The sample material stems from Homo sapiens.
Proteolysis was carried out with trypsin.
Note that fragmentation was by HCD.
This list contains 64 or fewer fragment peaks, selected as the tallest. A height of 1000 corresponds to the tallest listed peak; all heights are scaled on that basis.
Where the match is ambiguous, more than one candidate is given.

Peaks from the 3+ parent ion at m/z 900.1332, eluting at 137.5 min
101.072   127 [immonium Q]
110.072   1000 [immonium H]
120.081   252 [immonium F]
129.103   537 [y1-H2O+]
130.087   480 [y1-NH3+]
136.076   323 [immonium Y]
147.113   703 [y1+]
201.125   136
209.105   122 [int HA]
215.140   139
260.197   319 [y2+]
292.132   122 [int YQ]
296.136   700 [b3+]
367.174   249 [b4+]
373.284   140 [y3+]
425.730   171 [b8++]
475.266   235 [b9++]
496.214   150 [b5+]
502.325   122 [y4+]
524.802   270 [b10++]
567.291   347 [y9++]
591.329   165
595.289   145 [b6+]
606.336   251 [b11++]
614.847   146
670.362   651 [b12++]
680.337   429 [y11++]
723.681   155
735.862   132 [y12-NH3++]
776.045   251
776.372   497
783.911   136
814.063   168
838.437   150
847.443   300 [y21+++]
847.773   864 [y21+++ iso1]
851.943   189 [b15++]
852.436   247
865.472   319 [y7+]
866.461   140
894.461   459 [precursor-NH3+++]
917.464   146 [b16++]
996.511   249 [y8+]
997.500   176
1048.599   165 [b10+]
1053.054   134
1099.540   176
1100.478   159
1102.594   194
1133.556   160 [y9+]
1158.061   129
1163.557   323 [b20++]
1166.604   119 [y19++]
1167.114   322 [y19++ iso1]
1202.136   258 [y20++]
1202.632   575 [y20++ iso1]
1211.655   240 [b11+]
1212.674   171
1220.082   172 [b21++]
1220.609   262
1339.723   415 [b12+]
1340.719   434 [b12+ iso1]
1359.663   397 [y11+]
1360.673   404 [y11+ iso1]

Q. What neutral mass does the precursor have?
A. In daltons, 2697.378, from (m/z − 1.00728) × 3.

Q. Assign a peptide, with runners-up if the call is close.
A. TGHAEVVRVVYQPEHMSFEELLK
Match probability: 99%
Alternatives: n/a